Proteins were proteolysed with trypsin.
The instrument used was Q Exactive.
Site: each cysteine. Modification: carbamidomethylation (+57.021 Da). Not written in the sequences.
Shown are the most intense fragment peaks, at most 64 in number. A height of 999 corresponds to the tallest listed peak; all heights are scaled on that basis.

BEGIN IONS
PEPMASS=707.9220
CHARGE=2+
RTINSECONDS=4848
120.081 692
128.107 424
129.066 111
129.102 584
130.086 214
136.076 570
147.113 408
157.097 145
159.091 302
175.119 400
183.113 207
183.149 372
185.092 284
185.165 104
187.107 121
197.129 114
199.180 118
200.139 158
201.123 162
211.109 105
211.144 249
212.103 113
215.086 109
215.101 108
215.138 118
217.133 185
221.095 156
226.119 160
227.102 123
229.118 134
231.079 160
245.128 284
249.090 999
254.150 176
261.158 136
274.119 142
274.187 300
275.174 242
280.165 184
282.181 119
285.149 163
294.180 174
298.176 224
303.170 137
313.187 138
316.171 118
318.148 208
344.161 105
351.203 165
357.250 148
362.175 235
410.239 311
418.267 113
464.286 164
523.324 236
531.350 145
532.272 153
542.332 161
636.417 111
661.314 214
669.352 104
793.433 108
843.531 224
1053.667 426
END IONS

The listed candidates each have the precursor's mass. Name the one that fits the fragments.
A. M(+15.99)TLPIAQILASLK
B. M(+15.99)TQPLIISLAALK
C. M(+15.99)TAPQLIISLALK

A. Compare the matched b and y ions: 7 for A, 2 for B and 3 for C.

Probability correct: 0.99
Assigned peaks: y1-H2O (129.10) | y1-NH3 (130.09) | y1 (147.11) | b2-CH4SO (185.09) | a2 (221.10) | b2-H2O (231.08) | b2 (249.09) | int. PIA (282.18) | b3-CH4SO (298.18) | int. IAQ (313.19) | b3-H2O (344.16) | b3 (362.18) | int. PIAQ (410.24) | y4 (418.27) | int. PIAQI (523.32) | y5 (531.35) | y8 (843.53) | y10 (1053.67)